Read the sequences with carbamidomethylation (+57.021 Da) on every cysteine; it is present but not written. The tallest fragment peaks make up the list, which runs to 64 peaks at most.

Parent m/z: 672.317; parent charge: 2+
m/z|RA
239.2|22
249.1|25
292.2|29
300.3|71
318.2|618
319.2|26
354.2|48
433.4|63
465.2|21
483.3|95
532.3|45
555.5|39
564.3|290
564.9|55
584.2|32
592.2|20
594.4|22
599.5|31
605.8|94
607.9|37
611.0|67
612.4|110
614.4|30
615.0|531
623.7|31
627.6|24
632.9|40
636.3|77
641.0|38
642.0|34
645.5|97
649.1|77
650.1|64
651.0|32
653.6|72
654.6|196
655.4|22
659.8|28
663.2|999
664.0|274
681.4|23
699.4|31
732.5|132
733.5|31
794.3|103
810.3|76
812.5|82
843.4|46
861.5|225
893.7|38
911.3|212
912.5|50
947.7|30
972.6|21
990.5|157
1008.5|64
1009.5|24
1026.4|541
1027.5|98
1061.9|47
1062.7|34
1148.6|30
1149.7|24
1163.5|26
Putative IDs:
* DTHEESLVDHR(+6): 99%
Elemental formula: C48[13C]6H84N18O22
Calculated mass: 1342.6209 Da
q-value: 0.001
Protein: Protein prune homolog 2 (Prune2, Q52KR3)
Taxon: Mus musculus
Neutral mass: 1342.619 Da
What each peak is: 663.2 = precursor-H2O++ | 318.2 = y2 | 1026.4 = b9 | 615.0 = y10++ | 564.3 = y9++ | 861.5 = y7 | 911.3 = b8 | 990.5 = y8 | 732.5 = y6 | 612.4 = b5 | 794.3 = b7-H2O | 1027.5 = b9 M+1 | 645.5 = y5 | 483.3 = b4 | 605.8 = y10-H2O++ | 812.5 = b7 | 1008.5 = b9-H2O | 433.4 = y3 | 912.5 = b8 M+1 | 354.2 = b3 | 843.4 = y7-H2O | 532.3 = y4 | 699.4 = b6 | 733.5 = y6 M+1 | 1163.5 = b10 | 1009.5 = b9-H2O M+1 | 681.4 = b6-H2O | 594.4 = b5-H2O | 465.2 = b4-H2O | 972.6 = y8-H2O

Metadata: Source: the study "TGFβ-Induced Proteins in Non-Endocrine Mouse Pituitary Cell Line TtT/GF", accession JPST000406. Organism(s): Mus musculus. Conditions of this sample: strain: TtT/GF; material: cultured cells; silac mix: vehicle (light) and SB431542 TGFβ receptor I inhibitor (heavy); fraction: fraction 4. Proteins were cut into peptides with trypsin. These spectra were measured on LTQ Orbitrap. Fragment m/z values are accurate only to about 0.5.